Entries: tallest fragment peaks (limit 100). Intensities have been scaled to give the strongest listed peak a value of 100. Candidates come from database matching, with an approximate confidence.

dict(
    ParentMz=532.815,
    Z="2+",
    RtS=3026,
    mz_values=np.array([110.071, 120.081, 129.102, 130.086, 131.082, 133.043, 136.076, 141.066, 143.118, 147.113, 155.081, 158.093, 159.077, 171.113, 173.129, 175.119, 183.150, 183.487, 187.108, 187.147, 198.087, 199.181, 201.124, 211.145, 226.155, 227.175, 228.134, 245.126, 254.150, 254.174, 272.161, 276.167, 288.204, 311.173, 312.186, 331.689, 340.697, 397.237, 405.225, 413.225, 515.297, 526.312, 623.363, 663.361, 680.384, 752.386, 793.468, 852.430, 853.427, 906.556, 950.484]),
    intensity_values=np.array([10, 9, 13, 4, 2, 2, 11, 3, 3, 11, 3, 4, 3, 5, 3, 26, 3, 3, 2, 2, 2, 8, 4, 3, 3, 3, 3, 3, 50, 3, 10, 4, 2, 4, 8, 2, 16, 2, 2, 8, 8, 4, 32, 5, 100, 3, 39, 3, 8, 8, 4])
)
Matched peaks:
y1 +R 175.119
y2 +T 276.167
y3 +H 413.225
y4 +L 526.312
y5 +P 623.363
y5++ 312.186
y6 +G 680.384
y6++ 340.697
y7 +L 793.468
y7++ 397.237
y8 +L 906.556
b2 +GT 159.077
b3 +L 272.161
y1-NH3 158.093
y6-NH3 663.361
y6-H2O++ 331.689
b2-H2O 141.066
b3-H2O 254.150
a2 131.082
int. LG-CO 143.118
int. GP 155.081
int. LG 171.113
int. PL-CO 183.150
int. LL-CO 199.181
int. PL 211.145
int. LL 227.175
int. GPLH 405.225
imm H 110.071
Possible sequences:
  GTLLGPLHTR: 99%
Monoisotopic mass: 1063.6138 Da; Backbone bonds with an ion: 8 of 9; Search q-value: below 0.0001; Protein match: aldehyde dehydrogenase (NAD(+)) (A0A3Q7GM08); Species: Solanum lycopersicum; Measured neutral mass: 1063.615 Da; Residues the ladder does not order: G1-T2

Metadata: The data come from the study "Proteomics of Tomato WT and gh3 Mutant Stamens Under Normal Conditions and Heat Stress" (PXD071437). The sample was obtained from Solanum lycopersicum. Sample details: strain: Micro-Tom; material: stamens from 10 mm floral buds. Proteins were digested with trypsin. Instrument: Q Exactive.